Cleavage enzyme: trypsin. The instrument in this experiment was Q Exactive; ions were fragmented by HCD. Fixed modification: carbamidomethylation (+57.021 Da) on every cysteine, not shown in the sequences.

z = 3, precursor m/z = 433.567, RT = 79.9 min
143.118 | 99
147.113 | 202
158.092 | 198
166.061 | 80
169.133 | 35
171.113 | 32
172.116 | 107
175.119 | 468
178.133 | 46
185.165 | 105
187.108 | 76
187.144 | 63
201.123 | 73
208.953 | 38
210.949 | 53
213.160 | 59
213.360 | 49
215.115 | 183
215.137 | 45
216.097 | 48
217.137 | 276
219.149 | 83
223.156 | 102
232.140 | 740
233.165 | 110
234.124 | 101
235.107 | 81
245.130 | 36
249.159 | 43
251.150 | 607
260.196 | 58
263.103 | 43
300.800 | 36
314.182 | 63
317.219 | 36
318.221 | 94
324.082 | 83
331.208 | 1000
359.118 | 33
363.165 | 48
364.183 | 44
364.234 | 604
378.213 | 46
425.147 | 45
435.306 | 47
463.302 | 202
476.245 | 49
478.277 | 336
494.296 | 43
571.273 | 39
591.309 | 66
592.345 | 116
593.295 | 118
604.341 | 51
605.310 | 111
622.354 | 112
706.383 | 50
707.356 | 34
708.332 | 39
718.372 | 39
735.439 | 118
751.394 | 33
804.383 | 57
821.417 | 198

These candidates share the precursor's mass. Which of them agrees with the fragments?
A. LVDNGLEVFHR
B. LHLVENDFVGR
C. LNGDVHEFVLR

Choose B, LHLVENDFVGR. The number of matched b and y ions is 3 for A, 10 for B and 2 for C.

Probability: 99%
Fragment annotation: 175.119 is y1, 232.140 is y2, 331.208 is y3, 478.277 is y4, 251.150 is b2, 364.234 is b3, 463.302 is b4, 592.345 is b5, 706.383 is b6, 821.417 is b7, 158.092 is y1-NH3, 215.115 is y2-NH3, 314.182 is y3-NH3, 804.383 is b7-NH3, 223.156 is a2, 435.306 is a4, 185.165 is int(LV-CO), 213.160 is int(LV), 235.107 is int(DF-CO), 263.103 is int(DF), 359.118 is int(END)